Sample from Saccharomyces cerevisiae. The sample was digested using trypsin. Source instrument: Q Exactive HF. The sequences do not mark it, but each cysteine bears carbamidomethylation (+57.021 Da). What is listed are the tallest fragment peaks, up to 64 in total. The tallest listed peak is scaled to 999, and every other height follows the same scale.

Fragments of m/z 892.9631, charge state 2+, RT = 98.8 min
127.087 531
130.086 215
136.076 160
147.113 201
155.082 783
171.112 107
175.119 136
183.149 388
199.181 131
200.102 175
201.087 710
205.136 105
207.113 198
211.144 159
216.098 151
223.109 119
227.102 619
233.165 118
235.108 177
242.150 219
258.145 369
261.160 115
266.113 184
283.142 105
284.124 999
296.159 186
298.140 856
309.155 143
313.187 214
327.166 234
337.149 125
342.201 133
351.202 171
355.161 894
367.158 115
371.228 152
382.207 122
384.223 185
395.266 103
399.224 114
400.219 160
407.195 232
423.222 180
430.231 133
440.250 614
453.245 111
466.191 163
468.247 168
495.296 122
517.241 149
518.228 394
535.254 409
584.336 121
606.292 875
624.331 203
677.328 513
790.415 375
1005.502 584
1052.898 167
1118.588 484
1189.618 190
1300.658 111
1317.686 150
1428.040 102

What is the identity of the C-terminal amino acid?
Lysine (K).

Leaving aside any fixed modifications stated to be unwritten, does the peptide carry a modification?
Negative.

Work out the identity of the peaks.
147.113: y1, 407.195: y3, 535.254: y4, 606.292: y5, 677.328: y6, 790.415: y7, 1005.502: y9, 1118.588: y10, 1189.618: y11, 1317.686: y12, 155.082: b2, 284.124: b3, 355.161: b4, 468.247: b5, 130.086: y1-NH3, 258.145: y2-H2O, 517.241: y4-H2O, 518.228: y4-NH3, 1300.658: y12-NH3, 266.113: b3-H2O, 337.149: b4-H2O, 127.087: a2, 327.166: a4, 440.250: a5, 200.102: QA internal, 201.087: EA internal, 216.098: SQ internal, 227.102: PE internal, 242.150: IQ internal, 298.140: PEA internal, 313.187: AIQ internal, 384.223: AIQA internal, 400.219: QALS internal

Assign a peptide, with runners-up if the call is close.
GPEAIQALSQLAAQMEK (0.99)

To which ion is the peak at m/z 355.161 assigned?
That's b4 at m/z 355.161, in other words the first 4 residues (GPEA), charge 1+.